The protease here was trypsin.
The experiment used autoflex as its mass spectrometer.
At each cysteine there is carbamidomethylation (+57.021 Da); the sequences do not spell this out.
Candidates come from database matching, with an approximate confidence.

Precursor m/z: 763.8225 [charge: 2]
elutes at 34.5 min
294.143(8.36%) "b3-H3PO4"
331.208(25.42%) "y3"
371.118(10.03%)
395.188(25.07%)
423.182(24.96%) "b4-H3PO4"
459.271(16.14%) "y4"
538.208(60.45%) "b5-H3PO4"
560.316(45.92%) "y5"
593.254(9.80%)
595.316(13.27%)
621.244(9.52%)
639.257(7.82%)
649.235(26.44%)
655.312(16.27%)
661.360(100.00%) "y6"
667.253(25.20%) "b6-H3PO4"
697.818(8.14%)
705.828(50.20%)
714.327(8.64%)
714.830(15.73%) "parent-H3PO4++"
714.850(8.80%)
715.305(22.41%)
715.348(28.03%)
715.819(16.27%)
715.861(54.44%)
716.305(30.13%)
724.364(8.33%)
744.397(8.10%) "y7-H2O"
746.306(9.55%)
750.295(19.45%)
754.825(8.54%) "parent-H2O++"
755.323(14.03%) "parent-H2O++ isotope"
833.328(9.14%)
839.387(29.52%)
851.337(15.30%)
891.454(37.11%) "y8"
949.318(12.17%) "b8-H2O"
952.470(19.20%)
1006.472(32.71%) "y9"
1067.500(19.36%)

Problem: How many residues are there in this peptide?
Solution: It has 13 residues.

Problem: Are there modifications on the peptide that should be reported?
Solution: Yes, namely cyclisation to pyroglutamate on the N-terminus and phosphorylation on S3.

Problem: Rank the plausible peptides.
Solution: (-17.03)-QLS(+79.97)EDETTTQGVR (very strong)

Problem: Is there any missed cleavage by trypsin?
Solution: Count: 0.

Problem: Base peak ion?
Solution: What appears at m/z 661.360 is y6, namely the last 6 residues (TTQGVR), charge 1+.

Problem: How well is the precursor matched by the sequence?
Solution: Compared with the calculated m/z (763.8222), the error amounts to +0.5 ppm.

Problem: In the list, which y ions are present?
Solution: y3, y4, y5, y6, y8 and y9.